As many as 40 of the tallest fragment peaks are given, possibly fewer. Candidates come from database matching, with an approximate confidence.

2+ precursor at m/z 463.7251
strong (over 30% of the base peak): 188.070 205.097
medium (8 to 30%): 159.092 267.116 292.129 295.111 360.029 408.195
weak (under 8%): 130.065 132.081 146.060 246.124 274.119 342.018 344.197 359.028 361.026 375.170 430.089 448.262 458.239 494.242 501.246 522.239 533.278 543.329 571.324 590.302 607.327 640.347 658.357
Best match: M[Oxidation]FIGGLSW, confident
Modified residues: oxidation on M1 | Molecular formula: C44H63N9O11S | Calculated monoisotopic mass: 925.4368 Da | Intensity explained: 49% | Bonds covered: 5 of 7 | Precursor neutral mass: 925.436 Da | Residues whose order the peaks leave open: M1-F2
Fragment ions: y1 205.097 | imm(W) 159.092 | y2 292.129 | b3 408.195 | b2 295.111 | a2 267.116 | b6-CH4SO 571.324 | b5-CH4SO 458.239 | a5 494.242 | b3-CH4SO 344.197 | y2-H2O 274.119 | b5 522.239 | y5-H2O 501.246 | b7-CH4SO 658.357

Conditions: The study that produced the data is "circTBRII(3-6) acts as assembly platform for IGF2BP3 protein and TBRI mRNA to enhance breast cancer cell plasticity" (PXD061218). Sample species: Homo sapiens. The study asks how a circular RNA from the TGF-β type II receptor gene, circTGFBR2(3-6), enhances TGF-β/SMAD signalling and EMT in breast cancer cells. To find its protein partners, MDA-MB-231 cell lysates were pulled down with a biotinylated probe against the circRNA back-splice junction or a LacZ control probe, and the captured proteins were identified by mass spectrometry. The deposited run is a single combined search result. Conditions of this sample: strain: MDA-MB-231; material: cell lysate; extract: RNA pull-down with biotinylated antisense probe, on-bead tryptic digest. Proteolytic enzyme: trypsin. The mass spectrometer used was Orbitrap Exploris 480, with HCD as the fragmentation method.